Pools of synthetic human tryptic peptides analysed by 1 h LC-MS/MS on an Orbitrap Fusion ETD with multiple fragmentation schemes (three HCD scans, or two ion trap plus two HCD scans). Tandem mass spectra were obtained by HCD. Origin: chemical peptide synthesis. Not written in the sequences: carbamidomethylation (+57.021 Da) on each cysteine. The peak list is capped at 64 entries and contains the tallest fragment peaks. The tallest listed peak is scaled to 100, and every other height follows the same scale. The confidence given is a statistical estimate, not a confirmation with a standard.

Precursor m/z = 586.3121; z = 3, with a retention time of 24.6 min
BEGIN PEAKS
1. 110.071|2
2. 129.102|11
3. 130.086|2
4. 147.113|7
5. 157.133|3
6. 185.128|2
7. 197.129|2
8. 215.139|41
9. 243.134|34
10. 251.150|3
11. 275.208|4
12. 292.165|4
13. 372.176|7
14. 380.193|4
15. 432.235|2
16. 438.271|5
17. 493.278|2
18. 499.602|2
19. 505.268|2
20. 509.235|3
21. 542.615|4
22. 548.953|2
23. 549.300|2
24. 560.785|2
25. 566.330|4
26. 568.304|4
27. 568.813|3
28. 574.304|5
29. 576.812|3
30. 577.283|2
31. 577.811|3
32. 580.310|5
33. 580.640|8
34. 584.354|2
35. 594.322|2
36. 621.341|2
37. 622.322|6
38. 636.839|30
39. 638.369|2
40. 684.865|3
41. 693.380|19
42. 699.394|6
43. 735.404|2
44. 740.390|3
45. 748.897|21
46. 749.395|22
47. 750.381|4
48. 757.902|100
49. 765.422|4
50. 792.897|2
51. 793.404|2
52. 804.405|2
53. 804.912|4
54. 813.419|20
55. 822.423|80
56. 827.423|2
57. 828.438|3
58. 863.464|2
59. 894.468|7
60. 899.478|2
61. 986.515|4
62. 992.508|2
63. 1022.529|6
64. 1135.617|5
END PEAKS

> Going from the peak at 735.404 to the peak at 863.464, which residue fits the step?
The peaks are 128.060 apart, matching glutamine (Q) with residue mass 128.059.

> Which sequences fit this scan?
1. LEEIHLQEQAQYKK (prob. 99%)

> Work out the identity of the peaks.
147.113 y1, 275.208 y2, 438.271 y3, 566.330 y4, 765.422 y6, 894.468 y7, 1022.529 y8, 1135.617 y9, 568.304 y9^2+, 636.839 y10^2+, 693.380 y11^2+, 757.902 y12^2+, 822.423 y13^2+, 243.134 b2, 372.176 b3, 622.322 b5, 735.404 b6, 863.464 b7, 432.235 b7^2+, 992.508 b8, 560.785 b9^2+, 129.102 y1-18, 130.086 y1-17, 549.300 y4-17, 684.865 y11-17^2+, 748.897 y12-18^2+, 749.395 y12-17^2+, 813.419 y13-18^2+, 215.139 a2, 594.322 a5, 580.310 prec-18^3+, 580.640 prec-17^3+, 251.150 IH internal, 292.165 YK internal, 380.193 EIH internal, 493.278 EIHL internal, 509.235 EEIH internal, 110.071 H immonium

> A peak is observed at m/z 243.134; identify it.
m/z: 243.134 | Ion: b2 | Description: the first 2 residues (LE), charge 1+

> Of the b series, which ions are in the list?
b2, b3, b5, b6, b7, b8 and b9.

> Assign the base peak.
The peak at m/z 757.902 comes from y12^2+, that is, the last 12 residues (EIHLQEQAQYKK), charge 2+.